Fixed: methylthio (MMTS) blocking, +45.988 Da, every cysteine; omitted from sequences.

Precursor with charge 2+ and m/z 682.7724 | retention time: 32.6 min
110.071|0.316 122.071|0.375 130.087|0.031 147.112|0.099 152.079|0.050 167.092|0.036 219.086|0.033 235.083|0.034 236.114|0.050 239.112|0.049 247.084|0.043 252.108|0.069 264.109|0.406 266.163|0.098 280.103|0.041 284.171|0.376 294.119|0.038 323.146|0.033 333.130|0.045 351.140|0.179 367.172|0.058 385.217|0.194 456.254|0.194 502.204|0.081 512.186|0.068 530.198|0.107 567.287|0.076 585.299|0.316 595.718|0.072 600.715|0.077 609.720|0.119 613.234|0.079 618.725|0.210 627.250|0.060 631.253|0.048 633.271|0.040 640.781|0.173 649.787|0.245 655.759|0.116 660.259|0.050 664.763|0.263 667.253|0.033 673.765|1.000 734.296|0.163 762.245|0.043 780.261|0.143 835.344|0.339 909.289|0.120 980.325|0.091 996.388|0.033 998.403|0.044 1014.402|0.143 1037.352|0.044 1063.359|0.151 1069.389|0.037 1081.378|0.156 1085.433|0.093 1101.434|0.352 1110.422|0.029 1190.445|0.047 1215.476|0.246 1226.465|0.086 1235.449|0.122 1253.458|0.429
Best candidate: (+27.99)-HNSYTCEATHK (0.85); else other (0.15)
PTMs: formylation on the N-terminus
Calculated mass: 1363.5285 Da
Precursor error: +1.3 ppm
Order not fixed by the main ion series: H1-N2
Ions assigned: Imm-H (110.071), y1-NH3 (130.087), y1 (147.112), internal TH (239.112), a2 (252.108), y2-H2O (266.163), b2 (280.103), y2 (284.171), y3 (385.217), y4 (456.254), a4 (502.204), b4-H2O (512.186), b4 (530.198), y5-H2O (567.287), y5 (585.299), b10-H2O^2 (600.715), b10^2 (609.720), b5-H2O (613.234), b5 (631.253), precursor-H2O^2 (673.765), y6 (734.296), b6-H2O (762.245), y7 (835.344), b7 (909.289), b8 (980.325), y8 (998.403), b9-H2O (1063.359), b9 (1081.378), y9 (1085.433)

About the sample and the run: Digestion of the proteins employed trypsin. Instrument of acquisition: LTQ Orbitrap Elite.